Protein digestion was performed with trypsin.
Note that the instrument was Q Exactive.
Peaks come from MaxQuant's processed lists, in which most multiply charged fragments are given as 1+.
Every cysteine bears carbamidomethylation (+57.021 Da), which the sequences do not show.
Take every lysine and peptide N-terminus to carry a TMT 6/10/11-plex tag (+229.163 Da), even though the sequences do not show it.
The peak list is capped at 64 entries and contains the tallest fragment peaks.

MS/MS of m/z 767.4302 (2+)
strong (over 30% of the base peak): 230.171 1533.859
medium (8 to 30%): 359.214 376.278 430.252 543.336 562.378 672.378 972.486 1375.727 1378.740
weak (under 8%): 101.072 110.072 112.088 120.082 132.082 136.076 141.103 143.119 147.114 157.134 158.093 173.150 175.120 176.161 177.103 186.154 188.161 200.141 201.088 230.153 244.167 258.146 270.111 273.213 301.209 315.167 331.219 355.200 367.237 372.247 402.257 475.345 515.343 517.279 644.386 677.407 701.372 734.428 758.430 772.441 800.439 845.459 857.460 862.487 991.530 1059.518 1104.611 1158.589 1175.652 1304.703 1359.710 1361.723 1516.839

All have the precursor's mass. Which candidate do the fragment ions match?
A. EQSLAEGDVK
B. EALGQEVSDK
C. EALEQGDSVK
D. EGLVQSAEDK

C, sequence EALEQGDSVK. Match counts for b and y ions: 7 for A, 10 for B, 18 for C and 4 for D.

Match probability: 99%
What each peak is: 101.07 imm. Q, 230.17 intact tag, 331.22 a1, 359.21 b1, 376.28 y1, 402.26 a2, 430.25 b2, 475.35 y2, 515.34 a3, 543.34 b3, 562.38 y3, 644.39 a4, 672.38 b4, 677.41 y4, 734.43 y5, 758.43 parent-H2O^2+, 772.44 a5, 800.44 b5, 845.46 y6-NH3, 857.46 b6, 862.49 y6, 972.49 b7, 991.53 y7, 1059.52 b8, 1104.61 y8, 1158.59 b9, 1175.65 y9, 1533.86 parent